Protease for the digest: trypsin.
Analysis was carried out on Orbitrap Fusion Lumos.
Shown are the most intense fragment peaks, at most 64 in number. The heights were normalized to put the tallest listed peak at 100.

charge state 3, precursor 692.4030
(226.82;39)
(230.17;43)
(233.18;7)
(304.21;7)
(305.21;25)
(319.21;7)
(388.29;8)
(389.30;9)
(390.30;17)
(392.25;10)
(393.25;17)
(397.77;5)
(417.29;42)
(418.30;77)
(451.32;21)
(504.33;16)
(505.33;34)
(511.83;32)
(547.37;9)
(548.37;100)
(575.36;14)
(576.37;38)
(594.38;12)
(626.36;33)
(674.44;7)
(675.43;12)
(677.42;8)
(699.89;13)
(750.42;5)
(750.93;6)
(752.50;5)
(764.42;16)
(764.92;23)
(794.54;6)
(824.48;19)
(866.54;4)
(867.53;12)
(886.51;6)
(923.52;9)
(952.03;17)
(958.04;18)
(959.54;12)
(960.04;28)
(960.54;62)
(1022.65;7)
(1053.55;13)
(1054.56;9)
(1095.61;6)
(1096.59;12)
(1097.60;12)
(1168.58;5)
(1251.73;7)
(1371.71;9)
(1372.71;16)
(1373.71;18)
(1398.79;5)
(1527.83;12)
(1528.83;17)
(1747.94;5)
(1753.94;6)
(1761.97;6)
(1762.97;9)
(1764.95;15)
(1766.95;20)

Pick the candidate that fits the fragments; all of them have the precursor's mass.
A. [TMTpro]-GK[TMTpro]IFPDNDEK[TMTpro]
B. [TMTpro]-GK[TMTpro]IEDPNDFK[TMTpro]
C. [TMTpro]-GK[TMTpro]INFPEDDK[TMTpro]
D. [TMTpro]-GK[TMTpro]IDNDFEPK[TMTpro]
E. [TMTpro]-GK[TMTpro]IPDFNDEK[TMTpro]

Answer: D ([TMTpro]-GK[TMTpro]IDNDFEPK[TMTpro]).

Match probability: 99%
Assignments:
451.32: y1
548.37: y2
677.42: y3
824.48: y4
1053.55: y6
1168.58: y7
794.54: b2
397.77: b2²⁺
1022.65: b4
511.83: b4²⁺
1251.73: b6
626.36: b6²⁺
1398.79: b7
699.89: b7²⁺
1527.83: b8
764.42: b8²⁺
305.21: tag ion
764.92: b8²⁺ isotope
1528.83: b8 isotope